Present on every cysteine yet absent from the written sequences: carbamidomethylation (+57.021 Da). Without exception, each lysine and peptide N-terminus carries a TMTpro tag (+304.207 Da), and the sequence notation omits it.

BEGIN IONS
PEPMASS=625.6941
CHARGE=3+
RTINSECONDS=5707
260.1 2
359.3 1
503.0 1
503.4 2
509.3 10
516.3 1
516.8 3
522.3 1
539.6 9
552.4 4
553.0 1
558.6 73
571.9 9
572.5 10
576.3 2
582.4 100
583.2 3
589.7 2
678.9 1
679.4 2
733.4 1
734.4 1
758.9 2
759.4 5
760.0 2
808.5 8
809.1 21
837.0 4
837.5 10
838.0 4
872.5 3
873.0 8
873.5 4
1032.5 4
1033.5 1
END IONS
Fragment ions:
558.6  b2
571.9  b8++
679.4  b10++
759.4  b11++
837.0  b13++
873.0  b14++
Proposed sequence: RPISITAVVDCVGAL (confidence 0.99)
Formula: C76[13C]7H144N20[15N]2O24S
Theoretical neutral mass: 1874.0620 Da
Precursor mass error: -0.8 ppm
Cleavages seen: 6 of 14
Taxon: Streptomyces formicae
Neutral mass: 1874.060 Da
Specificity: one end was not made by the enzyme
Stretches of unproven order: R1-P2, I3-V8, V9-D10, V12-G13

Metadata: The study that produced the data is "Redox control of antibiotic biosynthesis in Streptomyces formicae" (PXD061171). This one is from Streptomyces formicae. Recorded for this sample: material: whole-cell biomass; medium: SFM agar; time: 5 days growth. Proteolysis: trypsin. The fragmentation method was CID, and the measurements were made on Orbitrap Eclipse. MS2 resolution: low (0.5 m/z tolerance).